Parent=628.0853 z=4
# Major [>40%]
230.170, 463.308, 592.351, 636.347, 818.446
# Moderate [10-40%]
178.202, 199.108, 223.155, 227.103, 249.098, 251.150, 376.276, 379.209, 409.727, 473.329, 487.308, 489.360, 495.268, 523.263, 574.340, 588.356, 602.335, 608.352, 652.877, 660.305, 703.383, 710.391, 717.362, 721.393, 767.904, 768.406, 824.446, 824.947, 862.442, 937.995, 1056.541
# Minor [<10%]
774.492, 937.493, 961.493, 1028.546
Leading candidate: GSIQHLPELDDEK(tmt)PEESK(tmt)
Confidence: 0.99
Competing matches: none close
PTMs: a TMT 6/10/11-plex tag on K13 and a TMT 6/10/11-plex tag on K18
Elemental formula: C103[13C]8H179N25[15N]2O38
Mass error: +0.3 ppm
Bonds covered: 12 of 17
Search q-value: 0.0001
Protein: Fetuin-B (Fetub, Q9QXC1)
Residues: 305-322
Peak assignments: 230.170: cleaved tag, 818.446: y5, 636.347: b6, 592.351: y3, 463.308: y2, 768.406: y9++ M+1, 376.276: y1, 721.393: y4, 523.263: b5, 767.904: y9++, 710.391: y8++, 862.442: b8, 227.103: int PE, 588.356: y6++, 652.877: y7++, 379.209: int IQH, 717.362: int DDEK(tmt), 409.727: y5++, 487.308: int EK(tmt), 199.108: int PE-CO, 602.335: int DEK(tmt), 937.995: y12++ M+1, 608.352: a6, 495.268: a5, 824.947: y10++ M+1, 574.340: y3-H2O, 251.150: int HL, 824.446: y10++, 703.383: y4-H2O, 223.155: y2-H2O++, 937.493: y12++

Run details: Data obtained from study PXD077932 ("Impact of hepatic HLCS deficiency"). Sample organism: Mus musculus. The digestion used trypsin. The peptide ions were fragmented by HCD; the mass spectrometer was Orbitrap Fusion Lumos.